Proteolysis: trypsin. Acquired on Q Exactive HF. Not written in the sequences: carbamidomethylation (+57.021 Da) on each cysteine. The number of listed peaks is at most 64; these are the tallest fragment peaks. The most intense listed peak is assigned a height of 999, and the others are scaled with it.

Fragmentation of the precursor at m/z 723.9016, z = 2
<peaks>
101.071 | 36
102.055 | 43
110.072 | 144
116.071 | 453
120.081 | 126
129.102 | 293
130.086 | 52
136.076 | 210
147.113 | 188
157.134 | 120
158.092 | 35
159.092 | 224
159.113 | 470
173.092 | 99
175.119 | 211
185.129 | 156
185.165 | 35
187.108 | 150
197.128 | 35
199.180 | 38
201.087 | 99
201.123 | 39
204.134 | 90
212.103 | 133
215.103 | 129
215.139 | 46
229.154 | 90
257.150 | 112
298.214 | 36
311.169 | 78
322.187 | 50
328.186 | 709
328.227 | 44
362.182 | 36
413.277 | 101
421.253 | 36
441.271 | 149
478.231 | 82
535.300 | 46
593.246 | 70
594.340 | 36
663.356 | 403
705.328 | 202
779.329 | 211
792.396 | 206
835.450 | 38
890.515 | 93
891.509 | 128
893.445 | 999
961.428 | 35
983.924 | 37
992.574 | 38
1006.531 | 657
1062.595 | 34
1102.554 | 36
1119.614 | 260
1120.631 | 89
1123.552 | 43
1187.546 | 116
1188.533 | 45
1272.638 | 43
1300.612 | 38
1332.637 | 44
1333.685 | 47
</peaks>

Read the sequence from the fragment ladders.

A neutral mass of 1445.789 Da follows from the precursor at m/z 723.9016 with charge 2+.

y-ion ladder, read starting at the C-terminus, from H2O plus a proton (19.018):
y1 175.119: +156.101 = R
y2 322.187: +147.068 = F
y3 421.253: +99.066 = V
y4 535.300: +114.047 = N
y? 663.356: +128.056 = possibly Q, or A + G (order not shown)
y? 792.396: +129.040 = E
y? 893.445: +101.049 = T
y? 1006.531: +113.086 = L/I
y? 1119.614: +113.083 = L/I
Difference between MH+ and the last y ion: 327.18 = a gap of unknown composition

Here is the b series, read from the N-terminus and starting from a proton (1.007):
b2 185.129: +184.122 = possibly A + L/I (order not shown)
b3 328.186: +143.057 = E(+14.02)
b4 441.271: +113.085 = L/I

Partial sequence: <184.122>E[+14.0157]LLTE<128.056>NVFR. L = Leu or Ile.

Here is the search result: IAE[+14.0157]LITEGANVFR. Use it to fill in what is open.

184.122 Da is IA, whose residues add up to 184.121.
128.056 Da is GA, whose residues add up to 128.059.
Peptide mass: 1445.788 Da (calculated).

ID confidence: very likely, 90%
Fragment matches: 102.055 = immonium E, 120.081 = immonium F, 157.134 = a2, 158.092 = y1-NH3, 175.119 = y1, 185.129 = b2, 187.108 = internal-AE[+14.0157]-CO, 197.128 = internal-IT-H2O, 215.103 = internal-AE[+14.0157], 215.139 = internal-IT, 229.154 = internal-E[+14.0157]L-CO, 257.150 = internal-E[+14.0157]L, 322.187 = y2, 328.186 = b3, 413.277 = a4, 421.253 = y3, 441.271 = b4, 535.300 = y4, 663.356 = y6, 792.396 = y7, 893.445 = y8, 1006.531 = y9, 1119.614 = y10